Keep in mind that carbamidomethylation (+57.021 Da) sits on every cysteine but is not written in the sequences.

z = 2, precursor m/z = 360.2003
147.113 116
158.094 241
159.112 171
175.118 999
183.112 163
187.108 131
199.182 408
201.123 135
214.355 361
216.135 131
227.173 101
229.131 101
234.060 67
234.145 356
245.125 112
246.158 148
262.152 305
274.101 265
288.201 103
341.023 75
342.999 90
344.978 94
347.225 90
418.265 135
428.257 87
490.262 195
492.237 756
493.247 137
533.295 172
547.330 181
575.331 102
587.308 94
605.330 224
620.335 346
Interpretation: VSDALSK
Match confidence: firm
Bond coverage: 6 of 6; From protein: PPE family protein PPE41 (PPE41, Q79FE1); Order not fixed by the main ion series: none
Fragment assignments:
147.113 → y1
159.112 → a2
187.108 → b2
201.123 → y4-NH3²⁺
216.135 → y2-H2O
234.145 → y2
274.101 → int(SDA)
347.225 → y3
418.265 → y4
533.295 → y5
620.335 → y6

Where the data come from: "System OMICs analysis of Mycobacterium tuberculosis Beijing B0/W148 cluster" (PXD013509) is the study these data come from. The sample was taken from Mycobacterium tuberculosis. The sample: material: cells; medium: Middlebrook 7H9 with OADC; extract: whole-cell lysate, in-gel trypsin digest. The peptides result from digestion with trypsin. Acquisition instrument: Q Exactive.